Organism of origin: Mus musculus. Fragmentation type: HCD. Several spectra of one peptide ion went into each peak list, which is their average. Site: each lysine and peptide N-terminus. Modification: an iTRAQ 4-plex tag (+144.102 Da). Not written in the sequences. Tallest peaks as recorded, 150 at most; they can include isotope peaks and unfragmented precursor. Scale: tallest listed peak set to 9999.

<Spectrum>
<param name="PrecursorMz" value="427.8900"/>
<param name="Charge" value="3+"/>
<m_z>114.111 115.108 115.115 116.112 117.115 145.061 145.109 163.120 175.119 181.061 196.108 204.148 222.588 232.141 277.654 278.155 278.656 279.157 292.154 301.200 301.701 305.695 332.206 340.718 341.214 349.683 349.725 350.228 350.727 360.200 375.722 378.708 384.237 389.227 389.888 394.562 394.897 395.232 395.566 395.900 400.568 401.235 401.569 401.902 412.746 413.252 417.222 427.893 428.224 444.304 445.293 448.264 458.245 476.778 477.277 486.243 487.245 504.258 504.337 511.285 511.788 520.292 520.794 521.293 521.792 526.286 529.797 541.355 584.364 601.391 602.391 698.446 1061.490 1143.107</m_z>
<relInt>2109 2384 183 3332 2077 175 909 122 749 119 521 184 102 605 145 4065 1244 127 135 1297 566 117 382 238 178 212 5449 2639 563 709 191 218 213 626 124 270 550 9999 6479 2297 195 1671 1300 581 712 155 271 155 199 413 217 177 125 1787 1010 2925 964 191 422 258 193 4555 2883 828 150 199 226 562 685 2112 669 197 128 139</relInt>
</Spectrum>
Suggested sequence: SGAGS[Phospho]PPGKR (0.99)
Formula: C45[13C]6H89N16[15N]2O18P | Intensity explained: 71% | Cleavages seen: 7 of 9 | From protein: Serine/arginine repetitive matrix protein 2 (Srrm2, Q8BTI8) | Stretches of unproven order: G2-A3, G8-K9
Peaks accounted for:
175.119	y1
504.337	y3
601.391	y4
301.200	y4^2
698.446	y5
349.725	y5^2
232.141	b1
360.200	b3
417.222	b4
584.364	y4-17
341.214	y5-17^2
384.237	y6-98^2
412.746	y7-98^2
448.264	y8-98^2
476.778	y9-98^2
486.243	b5-98
204.148	a1
332.206	a3
389.227	a4
395.232	parent-98^3
427.893	parent^3
145.109	cleaved tag
114.111	reporter
115.108	reporter
115.115	reporter
116.112	reporter
117.115	reporter
301.701	y4^2 isotope
350.228	y5^2 isotope
350.727	y5^2 2nd isotope
395.566	parent-98^3 isotope
395.900	parent-98^3 2nd isotope
413.252	y7-98^2 isotope
428.224	parent^3 isotope
477.277	y9-98^2 isotope
487.245	b5-98 isotope
602.391	y4 isotope